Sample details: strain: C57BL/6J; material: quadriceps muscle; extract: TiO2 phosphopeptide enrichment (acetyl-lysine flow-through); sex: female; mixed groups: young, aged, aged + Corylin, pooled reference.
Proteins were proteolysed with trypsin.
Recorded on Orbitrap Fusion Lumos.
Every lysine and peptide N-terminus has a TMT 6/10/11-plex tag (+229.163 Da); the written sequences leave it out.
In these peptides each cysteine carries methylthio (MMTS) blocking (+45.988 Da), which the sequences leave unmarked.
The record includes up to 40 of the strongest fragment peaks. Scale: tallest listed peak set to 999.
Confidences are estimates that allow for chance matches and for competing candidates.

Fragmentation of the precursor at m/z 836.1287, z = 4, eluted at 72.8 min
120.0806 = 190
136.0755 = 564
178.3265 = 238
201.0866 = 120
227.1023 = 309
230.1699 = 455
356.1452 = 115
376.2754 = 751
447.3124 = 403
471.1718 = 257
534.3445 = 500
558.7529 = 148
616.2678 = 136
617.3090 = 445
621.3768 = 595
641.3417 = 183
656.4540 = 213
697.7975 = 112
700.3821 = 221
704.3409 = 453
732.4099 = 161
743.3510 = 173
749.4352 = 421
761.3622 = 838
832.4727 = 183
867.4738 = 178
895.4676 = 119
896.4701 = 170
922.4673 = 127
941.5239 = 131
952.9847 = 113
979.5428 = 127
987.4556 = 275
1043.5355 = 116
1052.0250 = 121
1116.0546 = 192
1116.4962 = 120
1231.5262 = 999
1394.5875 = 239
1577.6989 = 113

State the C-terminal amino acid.
K (lysine).

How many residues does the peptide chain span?
28 residues.

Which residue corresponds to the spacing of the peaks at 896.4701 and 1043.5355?
Gap of 147.0654 observed, consistent with residue mass 147.0684 for phenylalanine (F).

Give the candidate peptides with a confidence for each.
- GTGGDSGPEEDYLSLGAEACNFM(+15.99)QSSAK, firm, 99%

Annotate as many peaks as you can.
376.2754 (y(1)); 447.3124 (y(2)); 534.3445 (y(3)); 621.3768 (y(4)); 749.4352 (y(5)); 896.4701 (y(6)); 1043.5355 (y(7)); 1577.6989 (y(12)); 617.3090 (b(5)); 704.3409 (b(6)); 761.3622 (b(7)); 987.4556 (b(9)); 1116.4962 (b(10)); 1231.5262 (b(11)); 1394.5875 (b(12)); 732.4099 (y(5)-NH3); 832.4727 (y(6)-CH4SO); 979.5428 (y(7)-CH4SO); 743.3510 (b(7)-H2O); 201.0866 (internal-AE); 227.1023 (internal-PE); 356.1452 (internal-PEE); 471.1718 (internal-PEED); 120.0806 (F immonium); 136.0755 (Y immonium); 230.1699 (cleaved tag)

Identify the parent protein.
Synaptopodin-2 (Synpo2, Q91YE8), residues 714 to 741.

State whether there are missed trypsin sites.
Missed sites: 0.

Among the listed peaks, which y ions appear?
y1, y2, y3, y4, y5, y6, y7 and y12.

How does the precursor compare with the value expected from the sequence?
m/z (calc) = 836.1308; error = -2.5 ppm.